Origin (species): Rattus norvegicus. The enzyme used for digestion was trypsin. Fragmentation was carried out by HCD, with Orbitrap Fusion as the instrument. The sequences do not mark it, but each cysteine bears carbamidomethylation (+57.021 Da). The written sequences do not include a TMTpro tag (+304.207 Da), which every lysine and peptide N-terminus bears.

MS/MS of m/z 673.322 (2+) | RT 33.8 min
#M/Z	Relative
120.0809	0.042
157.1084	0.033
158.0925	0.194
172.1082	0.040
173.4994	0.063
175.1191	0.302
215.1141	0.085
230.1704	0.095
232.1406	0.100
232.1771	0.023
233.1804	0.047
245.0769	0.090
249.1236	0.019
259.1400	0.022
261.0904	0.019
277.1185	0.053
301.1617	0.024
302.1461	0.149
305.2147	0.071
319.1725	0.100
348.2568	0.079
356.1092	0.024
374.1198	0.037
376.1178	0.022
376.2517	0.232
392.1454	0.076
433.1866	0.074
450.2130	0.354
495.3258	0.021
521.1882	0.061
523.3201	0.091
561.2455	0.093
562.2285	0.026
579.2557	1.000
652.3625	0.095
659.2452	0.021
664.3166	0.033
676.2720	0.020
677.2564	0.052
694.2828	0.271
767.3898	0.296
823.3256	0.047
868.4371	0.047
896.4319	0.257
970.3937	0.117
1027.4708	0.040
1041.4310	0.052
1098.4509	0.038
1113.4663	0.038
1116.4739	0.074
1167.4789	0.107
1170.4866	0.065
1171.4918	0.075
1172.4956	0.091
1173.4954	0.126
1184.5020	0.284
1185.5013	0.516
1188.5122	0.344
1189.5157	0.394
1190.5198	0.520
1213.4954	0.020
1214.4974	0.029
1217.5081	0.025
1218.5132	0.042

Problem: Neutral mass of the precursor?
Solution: 1344.629 Da, obtained as 2 × (m/z − 1.00728).

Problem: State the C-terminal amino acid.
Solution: Residue: arginine (R).

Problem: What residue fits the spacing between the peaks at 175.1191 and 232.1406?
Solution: The distance between the peaks is 57.0215, which fits the residue mass of glycine (G), 57.0215.

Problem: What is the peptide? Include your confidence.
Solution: AFEDEMSGR
Estimated confidence: almost certain

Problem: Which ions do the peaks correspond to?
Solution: immonium F 120.0809, y1-H2O+ 157.1084, y1-NH3+ 158.0925, y1+ 175.1191, y2-NH3+ 215.1141, y2+ 232.1406, internal ED 245.0769, internal FE-CO 249.1236, internal EM 261.0904, internal FE 277.1185, y3-H2O+ 301.1617, y3-NH3+ 302.1461, whole tag 305.2147, y3+ 319.1725, a1+ 348.2568, internal EDE-H2O 356.1092, internal EDE 374.1198, internal DEM 376.1178, b1+ 376.2517, internal FED 392.1454, y4-NH3+ 433.1866, y4+ 450.2130, a2+ 495.3258, internal FEDE 521.1882, b2+ 523.3201, y5-H2O+ 561.2455, y5-NH3+ 562.2285, y5+ 579.2557, b3+ 652.3625, precursor-H2O++ 664.3166, y6-H2O+ 676.2720, y6-NH3+ 677.2564, y6+ 694.2828, b4+ 767.3898, y7+ 823.3256, a5+ 868.4371, b5+ 896.4319, y8+ 970.3937, b6+ 1027.4708

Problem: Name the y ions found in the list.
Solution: y1, y2, y3, y4, y5, y6, y7 and y8.

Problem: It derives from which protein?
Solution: Spectrin beta chain (Sptbn1, A6JQC5), residues 682 to 690.

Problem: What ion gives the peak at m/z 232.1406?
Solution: The annotation at m/z 232.1406 is y2+, which stands for the last 2 residues (GR), charge 1+.